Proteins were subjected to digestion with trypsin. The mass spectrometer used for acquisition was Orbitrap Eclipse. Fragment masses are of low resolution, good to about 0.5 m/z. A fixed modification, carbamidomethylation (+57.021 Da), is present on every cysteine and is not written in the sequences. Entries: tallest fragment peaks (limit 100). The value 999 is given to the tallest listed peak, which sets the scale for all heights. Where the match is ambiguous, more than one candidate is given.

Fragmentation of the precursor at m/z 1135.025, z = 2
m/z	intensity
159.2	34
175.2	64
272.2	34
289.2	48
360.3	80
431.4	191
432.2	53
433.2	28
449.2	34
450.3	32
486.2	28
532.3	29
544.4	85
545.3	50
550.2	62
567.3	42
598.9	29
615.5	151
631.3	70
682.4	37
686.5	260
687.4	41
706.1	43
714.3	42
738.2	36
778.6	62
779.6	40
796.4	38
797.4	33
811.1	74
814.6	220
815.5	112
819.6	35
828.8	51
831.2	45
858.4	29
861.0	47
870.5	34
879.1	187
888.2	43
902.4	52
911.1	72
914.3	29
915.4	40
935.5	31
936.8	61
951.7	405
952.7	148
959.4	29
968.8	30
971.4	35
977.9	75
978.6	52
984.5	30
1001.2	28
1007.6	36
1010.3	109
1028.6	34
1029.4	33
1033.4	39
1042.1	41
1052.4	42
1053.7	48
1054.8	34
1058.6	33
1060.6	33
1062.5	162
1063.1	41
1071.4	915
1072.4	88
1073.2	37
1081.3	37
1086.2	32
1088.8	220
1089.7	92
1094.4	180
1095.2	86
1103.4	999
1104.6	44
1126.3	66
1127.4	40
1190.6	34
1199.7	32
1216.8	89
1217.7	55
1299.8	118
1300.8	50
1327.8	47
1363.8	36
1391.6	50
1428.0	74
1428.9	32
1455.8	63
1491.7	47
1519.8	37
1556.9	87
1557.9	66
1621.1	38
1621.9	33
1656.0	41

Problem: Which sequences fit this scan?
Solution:
1. SVM[Oxidation]DTVEQM[Oxidation]QHHQAAIAANR (near certain, 99%)

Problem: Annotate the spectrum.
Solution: 175.2 -> y1, 289.2 -> y2, 360.3 -> y3, 431.4 -> y4, 544.4 -> y5, 615.5 -> y6, 686.5 -> y7, 814.6 -> y8, 951.7 -> y9, 1088.8 -> y10, 1216.8 -> y11, 1363.8 -> y12, 1491.7 -> y13, 1042.1 -> y18 2+, 449.2 -> b4, 1455.8 -> b12, 272.2 -> y2-NH3, 1199.7 -> y11-NH3, 532.3 -> b5-H2O, 631.3 -> b6-H2O, 159.2 -> a2, 432.2 -> y4 M+1, 687.4 -> y7 M+1, 815.5 -> y8 M+1, 952.7 -> y9 M+1, 1089.7 -> y10 M+1, 1217.7 -> y11 M+1

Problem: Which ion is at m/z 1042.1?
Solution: You are looking at y18 2+ at m/z 1042.1, which corresponds to the last 18 residues (MDTVEQMQHHQAAIAANR), charge 2+.